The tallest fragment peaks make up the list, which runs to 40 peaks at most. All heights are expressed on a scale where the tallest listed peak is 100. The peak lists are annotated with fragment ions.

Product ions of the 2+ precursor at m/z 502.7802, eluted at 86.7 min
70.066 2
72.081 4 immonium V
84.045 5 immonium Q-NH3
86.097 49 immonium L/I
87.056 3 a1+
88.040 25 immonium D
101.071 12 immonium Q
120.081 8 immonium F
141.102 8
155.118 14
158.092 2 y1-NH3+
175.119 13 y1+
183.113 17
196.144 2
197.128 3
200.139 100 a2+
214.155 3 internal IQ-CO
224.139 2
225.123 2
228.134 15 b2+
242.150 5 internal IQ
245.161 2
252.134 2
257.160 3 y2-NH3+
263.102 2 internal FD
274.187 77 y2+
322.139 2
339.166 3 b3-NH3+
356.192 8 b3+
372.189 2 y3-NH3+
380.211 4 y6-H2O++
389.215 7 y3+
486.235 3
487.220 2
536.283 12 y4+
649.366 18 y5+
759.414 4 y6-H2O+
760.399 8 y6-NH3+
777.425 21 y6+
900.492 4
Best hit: NIQLFDVR
How sure: 0.99
Mods: none; Mass error: +0.8 ppm; Intensity explained: 86%; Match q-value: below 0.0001; Residues the ladder does not order: N1-I2

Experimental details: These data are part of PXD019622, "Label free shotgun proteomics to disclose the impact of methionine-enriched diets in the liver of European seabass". Sample: Dicentrarchus labrax. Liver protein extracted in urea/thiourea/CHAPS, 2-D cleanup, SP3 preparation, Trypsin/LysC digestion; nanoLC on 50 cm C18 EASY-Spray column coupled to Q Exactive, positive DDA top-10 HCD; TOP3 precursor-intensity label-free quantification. Sample conditions: material: liver; time: 85 days of feeding. Protease for the digest: trypsin. Mass spectrometer: Q Exactive.